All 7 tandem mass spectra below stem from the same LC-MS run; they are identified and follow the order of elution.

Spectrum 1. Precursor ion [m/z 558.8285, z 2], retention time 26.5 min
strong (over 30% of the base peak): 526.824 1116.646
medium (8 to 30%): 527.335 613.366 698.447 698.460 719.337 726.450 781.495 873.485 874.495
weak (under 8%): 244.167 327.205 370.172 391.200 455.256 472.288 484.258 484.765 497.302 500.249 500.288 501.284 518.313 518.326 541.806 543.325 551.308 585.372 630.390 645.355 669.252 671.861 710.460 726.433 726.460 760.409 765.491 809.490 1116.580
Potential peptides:
* RTEIIIM[+15.9949]PK [0.90]
Monoisotopic mass: 1115.6373 Da | Explained intensity: 60% | Cleavages seen: 3 of 8
Identified fragments:
y2 244.17
y3-CH4SO 327.21
b3-NH3 370.17
y3 391.20
p-CH4SO 2+ 526.82
a5 585.37
b5 613.37
a6 698.46
b6 726.45
b7-CH4SO 809.49
b7 873.49
b7 isotope 874.50
p 1116.65

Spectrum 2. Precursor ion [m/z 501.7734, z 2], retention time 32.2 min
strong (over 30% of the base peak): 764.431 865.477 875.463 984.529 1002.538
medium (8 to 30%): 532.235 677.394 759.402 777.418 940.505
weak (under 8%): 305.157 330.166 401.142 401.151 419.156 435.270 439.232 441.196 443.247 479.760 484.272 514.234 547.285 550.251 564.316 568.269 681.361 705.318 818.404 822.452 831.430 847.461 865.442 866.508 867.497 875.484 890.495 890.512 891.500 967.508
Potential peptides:
* HTSLELFR [0.99]
Monoisotopic mass: 1001.5294 Da | Explained intensity: 55% | Cleavages seen: 6 of 7
Identified fragments:
y2-NH3 305.16
int(SLE) 330.17
y3 435.27
b4 439.23
int(SLEL) 443.25
y4-NH3 547.29
y4 564.32
b5 568.27
y5 677.39
b6 681.36
y6 764.43
y7-H2O 847.46
y7 865.48
p 1002.54

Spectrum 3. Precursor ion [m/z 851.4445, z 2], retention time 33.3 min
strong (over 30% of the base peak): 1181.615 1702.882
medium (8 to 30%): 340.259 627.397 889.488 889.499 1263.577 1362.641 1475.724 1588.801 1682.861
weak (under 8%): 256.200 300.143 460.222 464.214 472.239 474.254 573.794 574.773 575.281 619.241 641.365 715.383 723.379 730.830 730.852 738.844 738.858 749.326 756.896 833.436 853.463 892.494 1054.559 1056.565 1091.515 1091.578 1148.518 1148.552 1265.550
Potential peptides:
* LILVDC[+57.0215]GLGNKQDEK [0.90]
Monoisotopic mass: 1700.8767 Da | Explained intensity: 17% | Cleavages seen: 5 of 14 | Protein match: MBL fold metallo-hydrolase (D1631_17405, A0A3M7TKA9) | Taxon: Chryseobacterium nematophagum
Identified fragments:
b3 340.26
y10 2+ 574.77
y10 1148.55
y11 1263.58
y12 1362.64
y13 1475.72
y14 1588.80

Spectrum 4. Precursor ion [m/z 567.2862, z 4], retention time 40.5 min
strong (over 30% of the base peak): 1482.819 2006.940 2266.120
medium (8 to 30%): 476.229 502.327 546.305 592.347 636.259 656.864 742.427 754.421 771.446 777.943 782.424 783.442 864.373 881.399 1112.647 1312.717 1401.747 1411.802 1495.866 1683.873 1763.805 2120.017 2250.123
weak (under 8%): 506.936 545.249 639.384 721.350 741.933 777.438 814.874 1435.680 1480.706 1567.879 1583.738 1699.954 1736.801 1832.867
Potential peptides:
* RSTMC[+57.0215]LDKIEETYHIELK [0.90]
Monoisotopic mass: 2265.1133 Da | Explained intensity: 35% | Cleavages seen: 7 of 17 | Protein match: dTDP-4-dehydrorhamnose reductase (rfbD, A0A3M7LDA4) | Taxon: Chryseobacterium nematophagum
Identified fragments:
b4 476.23
y4 502.33
b5 636.26
y5 639.38
b7 864.37
b16 2006.94
b17 2120.02
p 2266.12

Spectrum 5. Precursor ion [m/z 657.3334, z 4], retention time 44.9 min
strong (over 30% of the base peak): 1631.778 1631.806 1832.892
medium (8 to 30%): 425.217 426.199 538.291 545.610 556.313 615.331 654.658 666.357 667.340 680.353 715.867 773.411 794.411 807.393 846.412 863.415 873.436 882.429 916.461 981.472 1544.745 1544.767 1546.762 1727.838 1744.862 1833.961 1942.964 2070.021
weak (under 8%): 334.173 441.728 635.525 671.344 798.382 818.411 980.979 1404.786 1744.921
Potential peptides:
* [-17.0265]-QISNLQQSISDAEQRGENALKDAK [0.90]
Monoisotopic mass: 2625.2994 Da | Explained intensity: 32% | Cleavages seen: 7 of 23 | Protein match: Keratin, type II cytoskeletal 1 (KRT1, P04264) | Taxon: Homo sapiens
Identified fragments:
b4 426.20
y11 2+ 615.33
b6 667.34
y12-NH3 2+ 671.34
y15-H2O 2+ 807.39
b8 882.43
y17 2+ 916.46
y14 1544.77
y15 1631.81
y16-NH3 1727.84
y16 1744.86
y18-NH3 1942.96
y19-H2O 2070.02

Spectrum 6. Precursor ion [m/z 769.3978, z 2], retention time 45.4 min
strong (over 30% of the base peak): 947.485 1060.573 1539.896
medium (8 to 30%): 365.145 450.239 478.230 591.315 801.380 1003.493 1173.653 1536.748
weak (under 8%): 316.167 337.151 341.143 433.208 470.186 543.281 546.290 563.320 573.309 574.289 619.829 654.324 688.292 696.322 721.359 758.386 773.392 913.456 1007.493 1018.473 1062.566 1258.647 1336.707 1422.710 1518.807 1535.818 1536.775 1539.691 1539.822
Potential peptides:
* SNYILPQDEFAIK [0.90]
Monoisotopic mass: 1536.7824 Da | Explained intensity: 59% | Cleavages seen: 4 of 12
Identified fragments:
a3 337.15
b3 365.15
a4 450.24
int(PQDE) 470.19
b4 478.23
a5 563.32
b5-H2O 573.31
b5-NH3 574.29
b5 591.32
int(PQDEFA) 688.29
y8 947.49
y9 1060.57
y10 1173.65
y11 1336.71

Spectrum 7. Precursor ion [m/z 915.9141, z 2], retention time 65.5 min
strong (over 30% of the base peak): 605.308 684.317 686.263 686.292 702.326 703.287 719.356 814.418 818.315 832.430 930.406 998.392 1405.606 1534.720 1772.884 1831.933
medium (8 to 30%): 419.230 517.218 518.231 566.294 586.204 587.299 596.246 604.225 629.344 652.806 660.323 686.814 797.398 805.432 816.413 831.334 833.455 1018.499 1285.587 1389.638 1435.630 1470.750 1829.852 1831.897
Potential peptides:
* FGLTWNIGEDTSNVDY [0.90]
Monoisotopic mass: 1829.8108 Da | Explained intensity: 39% | Cleavages seen: 7 of 15 | Protein match: Type IX secretion system protein PorV domain-containing protein (D1631_08170, A0A3M7LDE2) | Taxon: Chryseobacterium nematophagum
Identified fragments:
b4 419.23
b5-H2O 587.30
b5 605.31
b6-NH3 702.33
b6 719.36
b7-H2O 814.42
b7 832.43
b9 1018.50
b13 1435.63
b14 1534.72

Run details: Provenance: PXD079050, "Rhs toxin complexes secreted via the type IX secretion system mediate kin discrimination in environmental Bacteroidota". The origin of the sample is Chryseobacterium nematophagum. The study asks how Rhs toxin complexes (RtnA, RtnB, RtnC) of Chryseobacterium nematophagum are secreted and whether secretion depends on the type IX secretion system. Culture supernatant proteins (secretomes) from wild type and a T9SS mutant were compared by label-free proteomics, three replicates each. The sample: material: culture supernatant (secreted proteins); genotype: wild type; time: overnight culture; extract: TCA precipitation. Peptides were generated by digestion with trypsin. Source instrument: timsTOF HT.